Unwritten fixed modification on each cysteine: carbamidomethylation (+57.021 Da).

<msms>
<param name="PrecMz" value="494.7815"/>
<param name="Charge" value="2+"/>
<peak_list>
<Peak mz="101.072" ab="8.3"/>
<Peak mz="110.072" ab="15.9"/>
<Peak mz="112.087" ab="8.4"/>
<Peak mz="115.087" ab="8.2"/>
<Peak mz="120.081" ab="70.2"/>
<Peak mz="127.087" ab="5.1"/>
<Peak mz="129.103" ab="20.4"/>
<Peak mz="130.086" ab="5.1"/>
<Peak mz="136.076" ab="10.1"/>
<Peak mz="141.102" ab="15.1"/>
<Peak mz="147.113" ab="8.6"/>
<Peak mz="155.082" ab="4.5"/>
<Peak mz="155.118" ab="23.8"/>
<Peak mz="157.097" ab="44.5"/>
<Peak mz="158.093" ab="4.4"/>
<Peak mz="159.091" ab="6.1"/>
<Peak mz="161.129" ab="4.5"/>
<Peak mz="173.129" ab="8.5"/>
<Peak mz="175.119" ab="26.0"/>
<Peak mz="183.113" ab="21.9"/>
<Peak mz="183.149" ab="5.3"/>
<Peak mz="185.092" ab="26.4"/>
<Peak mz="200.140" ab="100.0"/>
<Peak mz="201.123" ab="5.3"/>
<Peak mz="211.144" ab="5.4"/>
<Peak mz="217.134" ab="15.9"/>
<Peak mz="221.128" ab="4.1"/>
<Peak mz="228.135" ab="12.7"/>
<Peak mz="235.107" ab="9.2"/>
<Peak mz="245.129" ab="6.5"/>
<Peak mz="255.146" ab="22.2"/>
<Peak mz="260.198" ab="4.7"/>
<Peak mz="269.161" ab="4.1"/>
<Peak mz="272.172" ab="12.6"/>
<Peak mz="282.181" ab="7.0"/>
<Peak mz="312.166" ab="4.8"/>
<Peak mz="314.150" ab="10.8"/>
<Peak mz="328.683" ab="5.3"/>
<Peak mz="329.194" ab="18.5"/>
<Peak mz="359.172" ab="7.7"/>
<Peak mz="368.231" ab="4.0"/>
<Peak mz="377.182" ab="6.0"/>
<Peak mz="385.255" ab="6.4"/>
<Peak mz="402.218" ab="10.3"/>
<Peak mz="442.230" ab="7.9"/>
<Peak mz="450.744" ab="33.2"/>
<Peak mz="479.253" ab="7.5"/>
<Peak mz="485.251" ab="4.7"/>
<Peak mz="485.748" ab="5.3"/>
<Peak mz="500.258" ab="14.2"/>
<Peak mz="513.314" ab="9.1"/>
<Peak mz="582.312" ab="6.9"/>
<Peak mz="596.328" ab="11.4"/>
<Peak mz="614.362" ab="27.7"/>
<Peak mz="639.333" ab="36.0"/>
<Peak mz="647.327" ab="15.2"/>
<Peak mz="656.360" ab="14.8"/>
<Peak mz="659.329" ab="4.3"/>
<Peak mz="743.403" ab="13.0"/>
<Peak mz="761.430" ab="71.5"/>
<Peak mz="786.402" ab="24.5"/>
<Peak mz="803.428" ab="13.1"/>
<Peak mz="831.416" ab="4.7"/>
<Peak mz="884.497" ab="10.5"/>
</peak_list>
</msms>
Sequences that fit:
#1 NIFTQLPR	near certain
Calculated mass: 987.5502 Da | Precursor mass error: -1.7 ppm | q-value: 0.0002 | Protein match: HTH CENPB-type domain-containing protein (NCU06592, Q7S9S3) | Observed mass: 987.548 Da | Order not shown by the fragments: N1-I2
Peak annotations: 101.072 is immonium Q, 112.087 is immonium R-NH3, 120.081 is immonium F, 158.093 is y1-NH3, 175.119 is y1, 200.140 is a2, 228.135 is b2, 255.146 is y2-NH3, 272.172 is y2, 359.172 is int. FTQ-H2O, 368.231 is y3-NH3, 377.182 is int. FTQ, 385.255 is y3, 513.314 is y4, 614.362 is y5, 761.430 is y6

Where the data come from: The sample was obtained from Neurospora crassa. The sample: strain: FGSC 2489; genotype: wild type; medium: Vogel's salts, pre-grown on 2% sucrose; treatment: D-galacturonic acid + L-rhamnose; dose: 1 mM each; time: 2 minute. Digested with trypsin. Spectrometer: Q Exactive.